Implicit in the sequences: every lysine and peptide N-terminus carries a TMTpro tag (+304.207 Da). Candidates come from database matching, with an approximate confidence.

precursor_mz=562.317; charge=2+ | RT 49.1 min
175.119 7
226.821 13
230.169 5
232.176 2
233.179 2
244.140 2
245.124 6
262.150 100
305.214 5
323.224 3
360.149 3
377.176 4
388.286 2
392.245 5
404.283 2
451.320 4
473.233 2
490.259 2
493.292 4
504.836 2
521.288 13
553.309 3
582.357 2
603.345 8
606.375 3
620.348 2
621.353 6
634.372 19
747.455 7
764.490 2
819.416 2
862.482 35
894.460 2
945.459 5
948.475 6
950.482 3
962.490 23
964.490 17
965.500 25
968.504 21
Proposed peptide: SELLDSR, probability 99%
Modified residues: only the fixed ones
Share of listed intensity explained: 60%
Neutral mass: 1122.619 Da
Fragment annotation:
175.119 7 y1
226.821 13 none
230.169 5 none
232.176 2 none
233.179 2 none
244.140 2 y2-H2O
245.124 6 y2-NH3
262.150 100 y2
305.214 5 cleaved tag
323.224 3 none
360.149 3 y3-NH3
377.176 4 y3
388.286 2 none
392.245 5 b1
404.283 2 none
451.320 4 none
473.233 2 y4-NH3
490.259 2 y4
493.292 4 a2
504.836 2 none
521.288 13 b2
553.309 3 parent-H2O++
582.357 2 none
603.345 8 y5
606.375 3 a3
620.348 2 none
621.353 6 none
634.372 19 b3
747.455 7 b4
764.490 2 none
819.416 2 none
862.482 35 b5
894.460 2 none
945.459 5 none
948.475 6 none
950.482 3 none
962.490 23 none
964.490 17 none
965.500 25 none
968.504 21 none

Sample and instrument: Digest: trypsin. Measurements were performed with Orbitrap Fusion Lumos as the instrument.